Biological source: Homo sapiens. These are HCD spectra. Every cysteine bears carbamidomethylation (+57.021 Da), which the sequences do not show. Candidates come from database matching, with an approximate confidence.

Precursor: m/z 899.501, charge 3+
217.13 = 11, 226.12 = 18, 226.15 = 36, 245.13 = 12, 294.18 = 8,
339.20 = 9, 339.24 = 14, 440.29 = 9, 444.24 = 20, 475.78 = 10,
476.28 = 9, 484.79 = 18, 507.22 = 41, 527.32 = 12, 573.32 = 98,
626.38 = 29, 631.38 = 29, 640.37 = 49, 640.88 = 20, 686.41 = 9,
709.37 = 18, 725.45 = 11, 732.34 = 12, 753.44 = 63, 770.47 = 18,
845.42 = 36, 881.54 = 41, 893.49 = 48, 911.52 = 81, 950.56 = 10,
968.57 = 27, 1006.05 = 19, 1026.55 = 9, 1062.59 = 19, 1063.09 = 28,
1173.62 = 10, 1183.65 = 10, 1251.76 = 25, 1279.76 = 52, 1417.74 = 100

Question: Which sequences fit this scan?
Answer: {"GRVMPVLKSPTIPFFDPQIPKLTD": 0.99}

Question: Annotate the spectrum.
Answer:
* 226.12 = PQ internal
* 226.15 = PK internal
* 339.20 = PQI internal
* 339.24 = IPK internal
* 440.29 = PKLT internal
* 444.24 = b4
* 475.78 = b9-H2O++
* 484.79 = b9++
* 507.22 = PFFD internal
* 573.32 = y5
* 631.38 = b12-H2O++
* 686.41 = y6
* 709.37 = y12++
* 725.45 = a7
* 732.34 = PFFDPQ internal
* 753.44 = b7
* 881.54 = b8
* 893.49 = b16++
* 911.52 = y8
* 950.56 = b9-H2O
* 968.57 = b9
* 1006.05 = b18++
* 1026.55 = y9
* 1062.59 = b19++
* 1063.09 = b19++ isotope
* 1173.62 = y10
* 1183.65 = y21-H2O++
* 1251.76 = a12
* 1279.76 = b12
* 1417.74 = y12

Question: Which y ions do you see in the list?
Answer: y5, y6, y8, y9, y10 and y12.

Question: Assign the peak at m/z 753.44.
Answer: The signal at m/z 753.44 corresponds to b7, namely the first 7 residues (GRVMPVL), charge 1+.